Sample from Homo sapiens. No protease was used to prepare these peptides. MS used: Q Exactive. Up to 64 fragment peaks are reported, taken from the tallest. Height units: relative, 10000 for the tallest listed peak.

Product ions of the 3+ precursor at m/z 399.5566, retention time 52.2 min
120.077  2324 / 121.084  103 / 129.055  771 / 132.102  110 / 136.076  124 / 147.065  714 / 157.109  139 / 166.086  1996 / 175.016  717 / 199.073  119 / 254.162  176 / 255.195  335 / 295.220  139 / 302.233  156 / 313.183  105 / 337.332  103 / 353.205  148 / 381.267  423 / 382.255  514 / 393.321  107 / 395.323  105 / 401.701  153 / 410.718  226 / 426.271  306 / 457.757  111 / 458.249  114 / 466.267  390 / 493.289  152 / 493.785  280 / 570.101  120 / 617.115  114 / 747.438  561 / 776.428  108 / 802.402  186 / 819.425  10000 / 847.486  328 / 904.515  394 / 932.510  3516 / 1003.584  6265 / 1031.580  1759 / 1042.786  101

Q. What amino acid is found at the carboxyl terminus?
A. F, phenylalanine.

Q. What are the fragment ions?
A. y1 at 166.086, b2 at 254.162, b6-NH3++ at 401.701, b7-H2O++ at 457.757, b7-NH3++ at 458.249, b6-NH3 at 802.402, b6 at 819.425, a7 at 904.515, b7 at 932.510, a8 at 1003.584, b8 at 1031.580

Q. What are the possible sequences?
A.
* RPFFRDIVF [probable]

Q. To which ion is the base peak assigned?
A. The ion b6 accounts for m/z 819.425: the first 6 residues (RPFFRD), charge 1+.